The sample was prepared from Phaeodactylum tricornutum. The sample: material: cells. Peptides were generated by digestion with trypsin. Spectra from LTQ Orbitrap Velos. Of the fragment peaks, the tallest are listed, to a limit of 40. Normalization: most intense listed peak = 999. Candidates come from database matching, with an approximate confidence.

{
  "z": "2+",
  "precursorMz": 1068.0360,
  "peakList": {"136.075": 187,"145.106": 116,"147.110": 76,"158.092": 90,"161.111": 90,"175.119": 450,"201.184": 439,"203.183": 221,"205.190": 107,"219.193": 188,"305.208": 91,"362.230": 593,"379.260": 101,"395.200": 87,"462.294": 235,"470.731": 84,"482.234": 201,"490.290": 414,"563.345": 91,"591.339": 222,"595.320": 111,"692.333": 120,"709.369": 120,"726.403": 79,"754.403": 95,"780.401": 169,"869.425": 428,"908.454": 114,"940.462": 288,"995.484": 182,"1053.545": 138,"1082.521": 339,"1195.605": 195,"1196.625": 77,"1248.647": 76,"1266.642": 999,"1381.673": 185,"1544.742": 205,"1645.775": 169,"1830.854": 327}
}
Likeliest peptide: [iTRAQ8plex]-GQTYDALSSQANISGYR, 0.99
Calculated mass: 2134.0598 Da
Precursor error: -1.1 ppm
Cleavages seen: 15 of 16
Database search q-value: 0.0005
Source protein: NAD(P) transhydrogenase, mitochondrial (PHATRDRAFT_23552, B7GC36)
Location: 173-189
Precursor neutral mass: 2134.057 Da
Order not shown by the fragments: G15-Y16
Peak annotations:
| m/z | ion |
|---|---|
| 136.08 | immonium Y |
| 158.09 | y1-NH3 |
| 175.12 | y1 |
| 362.23 | b1 |
| 395.20 | y3 |
| 462.29 | a2 |
| 482.23 | y4 |
| 490.29 | b2 |
| 563.35 | a3 |
| 591.34 | b3 |
| 595.32 | y5 |
| 692.33 | y6-NH3 |
| 709.37 | y6 |
| 726.40 | a4 |
| 754.40 | b4 |
| 780.40 | y7 |
| 869.43 | b5 |
| 908.45 | y8 |
| 940.46 | b6 |
| 995.48 | y9 |
| 1053.55 | b7 |
| 1082.52 | y10 |
| 1195.61 | y11 |
| 1248.65 | y12-H2O |
| 1266.64 | y12 |
| 1381.67 | y13 |
| 1544.74 | y14 |
| 1645.78 | y15 |